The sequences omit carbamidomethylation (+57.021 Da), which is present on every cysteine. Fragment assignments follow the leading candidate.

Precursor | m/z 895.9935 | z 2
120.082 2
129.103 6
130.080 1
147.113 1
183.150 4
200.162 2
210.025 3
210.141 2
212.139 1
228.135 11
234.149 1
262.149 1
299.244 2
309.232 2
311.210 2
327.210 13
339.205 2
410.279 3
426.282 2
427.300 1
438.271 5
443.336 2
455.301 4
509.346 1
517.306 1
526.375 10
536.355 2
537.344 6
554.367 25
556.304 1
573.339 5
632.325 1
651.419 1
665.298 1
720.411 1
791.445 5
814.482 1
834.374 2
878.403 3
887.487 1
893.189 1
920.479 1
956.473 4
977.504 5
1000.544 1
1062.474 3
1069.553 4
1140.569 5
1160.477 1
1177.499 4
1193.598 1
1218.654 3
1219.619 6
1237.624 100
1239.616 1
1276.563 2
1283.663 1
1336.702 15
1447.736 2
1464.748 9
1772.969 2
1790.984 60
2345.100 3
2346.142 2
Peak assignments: 262.149 y2 +SR, 573.339 y5 +PLT, 720.411 y6 +F, 791.445 y7 +A, 920.479 y8 +E, 977.504 y9 +G, 1140.569 y10 +Y, 1237.624 y11 +P, 1336.702 y12 +V, 1464.748 y13 +Q, 455.301 b4, 554.367 b5 +V, 651.419 b6 +P, 814.482 b7 +Y, 1000.544 b9 +GE, 1218.654 b11 +AF, 556.304 y5-NH3, 1219.619 y11-H2O, 1447.736 y13-NH3, 309.232 b3-H2O, 438.271 b4-NH3, 536.355 b5-H2O, 537.344 b5-NH3, 299.244 a3, 427.300 a4, 526.375 a5, 887.487 parent-NH3²⁺, 1790.984 parent, 228.135 internal-VQ, 665.298 internal-PYGEAF, 120.082 Imm-F
Leading candidate: KVVQVPYGEAFPLTSR
Chance of being right: 0.99
Modified residues: none | Chemical formula: C83H131N21O23 | Calculated monoisotopic mass: 1789.9727 Da | Share of listed intensity explained: 78% | Bonds covered: 10 of 15 | Observed mass: 1789.972 Da

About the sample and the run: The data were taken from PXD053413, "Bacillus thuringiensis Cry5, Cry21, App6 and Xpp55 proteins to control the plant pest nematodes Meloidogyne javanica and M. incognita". This sample is of Bacillus thuringiensis origin. Protein (10 µg) reduced with DTT, alkylated with iodoacetamide, trypsin digested; nanoLC on C18 (7–40% acetonitrile, 20 min) with data-dependent acquisition on a TripleTOF 6600plus. Cleaved with trypsin. Instrument | TripleTOF 6600.